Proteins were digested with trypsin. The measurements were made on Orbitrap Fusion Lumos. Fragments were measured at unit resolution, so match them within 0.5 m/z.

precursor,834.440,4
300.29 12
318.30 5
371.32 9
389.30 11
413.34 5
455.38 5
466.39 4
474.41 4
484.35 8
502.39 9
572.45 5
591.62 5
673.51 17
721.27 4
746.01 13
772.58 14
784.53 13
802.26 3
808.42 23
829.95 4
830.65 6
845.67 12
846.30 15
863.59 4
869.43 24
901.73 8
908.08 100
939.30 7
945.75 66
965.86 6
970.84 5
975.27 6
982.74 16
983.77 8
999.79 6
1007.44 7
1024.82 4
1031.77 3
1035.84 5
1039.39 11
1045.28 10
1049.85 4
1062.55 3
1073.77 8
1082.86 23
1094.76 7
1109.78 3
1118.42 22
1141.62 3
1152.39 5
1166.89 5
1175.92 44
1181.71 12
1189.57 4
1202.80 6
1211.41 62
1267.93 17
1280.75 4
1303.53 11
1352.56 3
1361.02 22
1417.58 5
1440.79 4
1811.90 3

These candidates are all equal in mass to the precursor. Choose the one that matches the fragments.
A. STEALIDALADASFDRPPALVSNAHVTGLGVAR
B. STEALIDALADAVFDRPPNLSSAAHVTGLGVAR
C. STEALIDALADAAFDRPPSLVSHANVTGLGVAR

A
Matches (b and y ions) = 29 for A, 22 for B and 26 for C.

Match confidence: very strong, 99%
Annotation: 908.08 (y18++); 1211.41 (y24++); 1175.92 (y23++); 869.43 (y26+++); 1082.86 (y21++); 1118.42 (y22++); 1361.02 (y27++); 1267.93 (y25++); 673.51 (y7+); 772.58 (y8+); 746.01 (y22+++); 784.53 (y23+++ or b8-NH3+); 300.29 (b3-H2O+); 845.67 (y25+++); 1181.71 (y12+); 389.30 (b4+); 1039.39 (y20++); 1303.53 (y26++); 371.32 (b4-H2O+); 502.39 (b5+); 1073.77 (y21-H2O++); 484.35 (b5-H2O+); 1094.76 (y11+); 965.86 (y19++); 455.38 (y9++); 1166.89 (y23-H2O++); 591.62 (y12++); 318.30 (b3+); 572.45 (y6+); 1417.58 (y28++); 1280.75 (y13+); 474.41 (a5+)